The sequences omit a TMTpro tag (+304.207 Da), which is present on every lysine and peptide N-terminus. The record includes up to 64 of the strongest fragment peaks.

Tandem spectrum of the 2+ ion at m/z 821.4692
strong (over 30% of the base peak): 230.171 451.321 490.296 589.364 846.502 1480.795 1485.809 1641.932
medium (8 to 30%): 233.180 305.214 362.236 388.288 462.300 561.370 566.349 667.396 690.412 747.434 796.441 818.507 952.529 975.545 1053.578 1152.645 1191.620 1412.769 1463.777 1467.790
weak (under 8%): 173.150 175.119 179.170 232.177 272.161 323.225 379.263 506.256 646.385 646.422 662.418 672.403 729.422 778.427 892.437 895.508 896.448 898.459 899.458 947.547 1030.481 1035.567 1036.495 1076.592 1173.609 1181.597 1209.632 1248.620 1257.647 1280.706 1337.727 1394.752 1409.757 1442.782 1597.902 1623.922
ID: GQVTGVETDK
How sure: very strong
Other candidates: none
Elemental formula: C58[13C]14H122N14[15N]4O24
Theoretical neutral mass: 1640.9230 Da
Share of listed intensity explained: 64%
Bond coverage: 9 of 9
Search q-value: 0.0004
Source protein: Pyruvate dehydrogenase phosphatase regulatory subunit, mitochondrial (PDPR, Q8NCN5)
Organism: Homo sapiens
Neutral mass: 1640.924 Da
Order taken from the database: none
Peaks accounted for: 305.214 (cleaved tag), 362.236 (b1+), 451.321 (y1+), 462.300 (a2+), 490.296 (b2+), 561.370 (a3+), 566.349 (y2+), 589.364 (b3+), 662.418 (a4+), 667.396 (y3+), 672.403 (b4-H2O+), 690.412 (b4+), 729.422 (b5-H2O+), 747.434 (b5+), 778.427 (y4-H2O+), 796.441 (y4+), 818.507 (a6+), 846.502 (b6+), 895.508 (y5+), 947.547 (a7+), 952.529 (y6+), 975.545 (b7+), 1035.567 (y7-H2O+), 1053.578 (y7+), 1076.592 (b8+), 1152.645 (y8+), 1173.609 (b9-H2O+), 1191.620 (b9+), 1280.706 (y9+), 1641.932 (precursor+)

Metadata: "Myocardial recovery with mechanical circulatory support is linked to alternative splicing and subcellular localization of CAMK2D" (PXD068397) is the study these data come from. The sample was taken from Homo sapiens. Proteins were cut into peptides with trypsin. Analysis was carried out on Q Exactive HF-X. The software merged each recognised isotope cluster into one peak at charge 1.